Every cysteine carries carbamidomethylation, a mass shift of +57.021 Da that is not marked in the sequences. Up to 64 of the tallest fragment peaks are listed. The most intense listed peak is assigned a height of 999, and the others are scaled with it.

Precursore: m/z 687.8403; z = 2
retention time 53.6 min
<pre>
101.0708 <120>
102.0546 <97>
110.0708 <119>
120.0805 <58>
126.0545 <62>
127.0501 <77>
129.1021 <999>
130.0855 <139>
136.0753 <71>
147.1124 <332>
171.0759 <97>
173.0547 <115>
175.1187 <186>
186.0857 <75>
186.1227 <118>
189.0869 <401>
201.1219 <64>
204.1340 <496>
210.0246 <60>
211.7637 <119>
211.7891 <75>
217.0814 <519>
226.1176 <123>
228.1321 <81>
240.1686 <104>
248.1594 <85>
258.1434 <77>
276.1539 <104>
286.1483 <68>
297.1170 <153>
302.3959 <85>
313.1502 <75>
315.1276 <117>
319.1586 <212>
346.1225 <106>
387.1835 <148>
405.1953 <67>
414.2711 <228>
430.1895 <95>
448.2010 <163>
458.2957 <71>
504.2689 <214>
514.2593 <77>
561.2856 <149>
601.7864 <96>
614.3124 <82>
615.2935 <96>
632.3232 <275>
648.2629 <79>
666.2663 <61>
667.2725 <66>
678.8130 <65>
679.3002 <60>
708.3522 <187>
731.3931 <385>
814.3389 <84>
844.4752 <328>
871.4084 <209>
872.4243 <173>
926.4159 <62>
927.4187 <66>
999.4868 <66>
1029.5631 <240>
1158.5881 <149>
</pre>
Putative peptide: SEEGQLVQVEEK (prob. 99%)
PTMs: none
Formula: C57H95N15O24
Bonds covered: 9 of 11
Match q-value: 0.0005
Measured neutral mass: 1373.666 Da
Identified fragments: imm(Q) 101.0708; imm(E) 102.0546; y1-H2O 129.1021; y1-NH3 130.0855; y1 147.1124; GQ internal 186.0857; a2 189.0869; b2 217.0814; VQ internal 228.1321; y2-H2O 258.1434; y2 276.1539; EGQ-H2O internal 297.1170; EGQ internal 315.1276; b3 346.1225; y3-H2O 387.1835; y3 405.1953; y4 504.2689; y5-H2O 614.3124; y5-NH3 615.2935; y5 632.3232; y6 731.3931; y7 844.4752; b8 871.4084; b8 M+1 872.4243; y9 1029.5631; y10 1158.5881
Further peaks fit a co-eluting peptide: GDSDKYFIEDGK, charge 2, m/z 687.31; its peaks: b2 173.0547; y2 204.1340; y3 319.1586; y4 448.2010; y5 561.2856; b6 666.2663; y6 708.3522; b8 926.4159

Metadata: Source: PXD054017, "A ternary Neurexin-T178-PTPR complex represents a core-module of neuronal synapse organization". The study covers Mus musculus and Rattus norvegicus. Sample conditions: material: brain membrane fraction; treatment: none (input membranes); method: Q Exactive HF-X, HCD top25. Digested with trypsin. Ions fragmented via HCD.